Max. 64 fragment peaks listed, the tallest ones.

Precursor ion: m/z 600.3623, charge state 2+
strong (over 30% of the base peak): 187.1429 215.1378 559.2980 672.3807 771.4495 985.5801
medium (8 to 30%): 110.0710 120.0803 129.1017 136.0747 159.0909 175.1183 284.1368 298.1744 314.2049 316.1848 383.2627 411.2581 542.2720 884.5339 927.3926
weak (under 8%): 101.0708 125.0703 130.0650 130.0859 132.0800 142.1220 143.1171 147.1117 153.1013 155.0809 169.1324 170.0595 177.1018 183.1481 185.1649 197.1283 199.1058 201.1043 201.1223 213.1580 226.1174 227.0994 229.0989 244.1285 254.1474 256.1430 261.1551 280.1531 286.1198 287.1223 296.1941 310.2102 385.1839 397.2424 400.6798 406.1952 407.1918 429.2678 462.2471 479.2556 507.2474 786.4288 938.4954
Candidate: TLTIVLPGVMR, probability 0.99
Theoretical neutral mass: 1198.7108 Da
Backbone bonds with an ion: 7 of 10
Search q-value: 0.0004
Neutral mass: 1198.710 Da
Residues the ladder does not order: T1-L2, G8-M10
Labelled peaks:
175.1183,y1
462.2471,y4
559.2980,y5
280.1531,y5^2+
672.3807,y6
771.4495,y7
884.5339,y8
985.5801,y9
215.1378,b2
316.1848,b3
429.2678,b4
542.2720,y5-NH3
197.1283,b2-H2O
298.1744,b3-H2O
411.2581,b4-H2O
187.1429,a2
155.0809,PG internal
185.1649,IV-CO internal
213.1580,IV internal
254.1474,PGV internal
296.1941,TIV-H2O internal
310.2102,VLP internal
314.2049,TIV internal

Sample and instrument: The peptides come from proteins digested with trypsin. Recorded on Q Exactive. Fragment peaks have been charge-reduced to 1+ wherever their charge could be determined.